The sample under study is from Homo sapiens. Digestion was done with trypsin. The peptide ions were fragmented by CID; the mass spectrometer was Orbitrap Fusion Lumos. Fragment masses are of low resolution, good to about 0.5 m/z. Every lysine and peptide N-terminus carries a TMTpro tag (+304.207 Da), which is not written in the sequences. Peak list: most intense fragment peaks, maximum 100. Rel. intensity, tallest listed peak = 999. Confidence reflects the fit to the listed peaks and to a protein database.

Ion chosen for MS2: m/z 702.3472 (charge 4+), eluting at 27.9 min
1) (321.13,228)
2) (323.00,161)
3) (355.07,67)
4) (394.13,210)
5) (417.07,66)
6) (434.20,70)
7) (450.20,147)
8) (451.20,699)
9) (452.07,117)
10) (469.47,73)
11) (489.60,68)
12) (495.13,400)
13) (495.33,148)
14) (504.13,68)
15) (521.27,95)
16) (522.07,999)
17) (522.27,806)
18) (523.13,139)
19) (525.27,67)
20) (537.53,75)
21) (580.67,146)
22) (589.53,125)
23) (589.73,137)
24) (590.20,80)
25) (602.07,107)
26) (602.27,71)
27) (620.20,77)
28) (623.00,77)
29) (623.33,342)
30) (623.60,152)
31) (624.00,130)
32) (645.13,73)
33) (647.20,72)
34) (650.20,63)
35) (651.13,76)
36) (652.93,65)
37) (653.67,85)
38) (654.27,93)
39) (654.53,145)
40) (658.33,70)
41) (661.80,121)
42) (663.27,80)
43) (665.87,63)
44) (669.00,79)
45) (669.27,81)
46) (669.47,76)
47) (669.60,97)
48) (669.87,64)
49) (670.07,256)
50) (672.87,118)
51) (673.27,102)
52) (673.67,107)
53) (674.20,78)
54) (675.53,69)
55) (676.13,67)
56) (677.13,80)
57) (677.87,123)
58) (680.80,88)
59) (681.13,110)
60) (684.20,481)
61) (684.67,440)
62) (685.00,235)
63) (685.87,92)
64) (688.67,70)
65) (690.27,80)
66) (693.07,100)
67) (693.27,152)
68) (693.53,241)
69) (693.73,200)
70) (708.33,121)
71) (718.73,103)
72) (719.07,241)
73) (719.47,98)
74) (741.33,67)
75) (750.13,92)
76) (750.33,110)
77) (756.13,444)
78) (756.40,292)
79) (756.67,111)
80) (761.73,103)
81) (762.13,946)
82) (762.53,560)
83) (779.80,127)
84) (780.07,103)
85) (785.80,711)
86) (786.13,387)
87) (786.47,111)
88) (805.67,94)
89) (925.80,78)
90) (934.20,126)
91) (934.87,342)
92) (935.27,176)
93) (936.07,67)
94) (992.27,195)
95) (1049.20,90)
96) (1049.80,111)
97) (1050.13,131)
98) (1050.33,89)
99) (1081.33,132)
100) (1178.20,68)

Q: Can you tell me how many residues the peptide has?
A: A total of 17 residues.

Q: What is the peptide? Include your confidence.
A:
1) EADGEQDEEEKDDGEAK (confidence 99%)

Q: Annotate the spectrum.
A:
522.07,y2
451.20,y1
934.87,b11²⁺
719.07,b10²⁺
654.53,b9²⁺
589.73,b8²⁺
1050.13,b13²⁺
708.33,y4
452.07,y1 isotope
750.33,y8²⁺
677.13,b4
620.20,b3
602.27,b3-H2O

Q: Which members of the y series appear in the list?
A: y1, y2, y4 and y8.

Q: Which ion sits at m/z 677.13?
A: At m/z 677.13: b4, corresponding to the first 4 residues (EADG), charge 1+.

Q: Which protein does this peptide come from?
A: Cell division cycle and apoptosis regulator protein 1 (CCAR1, Q8IX12), residues 607 to 623.

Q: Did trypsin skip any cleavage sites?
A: 1 (after K11).